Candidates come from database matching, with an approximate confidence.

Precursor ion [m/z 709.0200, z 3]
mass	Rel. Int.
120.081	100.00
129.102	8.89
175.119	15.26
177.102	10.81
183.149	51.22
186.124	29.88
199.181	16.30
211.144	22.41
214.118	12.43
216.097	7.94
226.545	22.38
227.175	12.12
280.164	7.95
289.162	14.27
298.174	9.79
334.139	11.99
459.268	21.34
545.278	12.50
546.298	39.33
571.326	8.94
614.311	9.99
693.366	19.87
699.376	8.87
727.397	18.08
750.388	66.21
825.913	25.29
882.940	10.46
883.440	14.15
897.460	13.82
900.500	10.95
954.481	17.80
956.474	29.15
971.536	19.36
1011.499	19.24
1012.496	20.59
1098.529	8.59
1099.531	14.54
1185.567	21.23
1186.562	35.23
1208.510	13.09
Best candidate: NVFNPNFEGFIEGDITRR 0.60
Assigned peaks: 120.081 immonium F, 175.119 y1+, 186.124 a2+, 214.118 b2+, 334.139 int FEG, 545.278 y9-NH3++, 825.913 y14++, 882.940 y15++, 883.440 y15++ M+1, 956.474 y16++

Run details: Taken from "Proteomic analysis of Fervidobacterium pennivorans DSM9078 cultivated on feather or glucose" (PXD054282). Material from Fervidobacterium pennivorans DSM 9078 was analysed. Digestion was done with trypsin. Acquired on Orbitrap Exploris 480.